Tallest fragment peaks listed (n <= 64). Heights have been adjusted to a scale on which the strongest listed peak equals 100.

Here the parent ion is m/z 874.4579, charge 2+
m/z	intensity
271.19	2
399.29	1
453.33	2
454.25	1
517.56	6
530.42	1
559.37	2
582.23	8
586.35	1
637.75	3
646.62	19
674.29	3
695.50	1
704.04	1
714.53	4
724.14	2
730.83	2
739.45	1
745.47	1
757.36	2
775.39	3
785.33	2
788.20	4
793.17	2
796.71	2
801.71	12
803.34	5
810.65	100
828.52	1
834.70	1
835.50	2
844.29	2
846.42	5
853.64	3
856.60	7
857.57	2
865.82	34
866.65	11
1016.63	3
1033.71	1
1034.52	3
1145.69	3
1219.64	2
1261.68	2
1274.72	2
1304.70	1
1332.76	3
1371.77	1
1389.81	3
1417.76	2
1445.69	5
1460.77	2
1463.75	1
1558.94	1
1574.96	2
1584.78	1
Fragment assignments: 714.53 y6 | 517.56 y8++ | 582.23 y9++ | 646.62 y10++ | 1034.52 b9 | 1332.76 b12 | 1445.69 b13 | 801.71 b14++ | 853.64 y7-NH3 | 1145.69 y9-NH3 | 1274.72 y10-NH3 | 1389.81 y11-NH3 | 865.82 parent-H2O++
Best match: GVNADEEYRGQLLRK - near certain, 99%
Chemical formula: C74H122N24O25 | Calculated monoisotopic mass: 1746.9013 Da | Error: -0.0 ppm | Bond coverage: 7 of 14 | Observed mass: 1746.901 Da | Order taken from the database: G1-D5, Y8-R9, G10-L12

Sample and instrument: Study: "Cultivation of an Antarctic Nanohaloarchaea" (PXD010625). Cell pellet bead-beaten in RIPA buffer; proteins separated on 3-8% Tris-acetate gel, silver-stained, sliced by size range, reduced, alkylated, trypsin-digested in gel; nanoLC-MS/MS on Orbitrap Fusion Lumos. Cleavage enzyme: trypsin. Acquisition was done on Orbitrap Fusion Lumos. Low-resolution MS/MS; allow 0.5 m/z on fragment masses.